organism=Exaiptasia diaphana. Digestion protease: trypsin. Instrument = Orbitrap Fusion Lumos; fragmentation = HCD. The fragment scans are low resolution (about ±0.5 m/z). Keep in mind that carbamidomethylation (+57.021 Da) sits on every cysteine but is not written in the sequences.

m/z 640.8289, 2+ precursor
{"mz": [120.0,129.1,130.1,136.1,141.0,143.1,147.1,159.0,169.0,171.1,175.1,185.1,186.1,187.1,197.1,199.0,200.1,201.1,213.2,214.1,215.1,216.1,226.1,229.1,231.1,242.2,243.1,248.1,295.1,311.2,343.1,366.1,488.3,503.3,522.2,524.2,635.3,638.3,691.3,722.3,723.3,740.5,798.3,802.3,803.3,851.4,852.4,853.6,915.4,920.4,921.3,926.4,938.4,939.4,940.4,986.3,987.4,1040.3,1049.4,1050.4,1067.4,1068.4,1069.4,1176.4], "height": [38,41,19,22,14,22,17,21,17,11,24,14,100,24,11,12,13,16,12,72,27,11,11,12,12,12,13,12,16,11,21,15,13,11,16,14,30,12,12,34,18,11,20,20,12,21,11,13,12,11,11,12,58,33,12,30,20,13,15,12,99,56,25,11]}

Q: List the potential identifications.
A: NVESESFSLLR
Chance of being right: 0.99
Could also be: none found

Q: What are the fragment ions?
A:
120.0: immonium F
175.1: y1+
186.1: a2+
197.1: b2-NH3+
214.1: b2+
343.1: b3+
488.3: y4+
635.3: y5+
722.3: y6+
723.3: y6+ 13C
851.4: y7+
852.4: y7+ 13C
920.4: y8-H2O+
938.4: y8+
939.4: y8+ 13C
1067.4: y9+
1068.4: y9+ 13C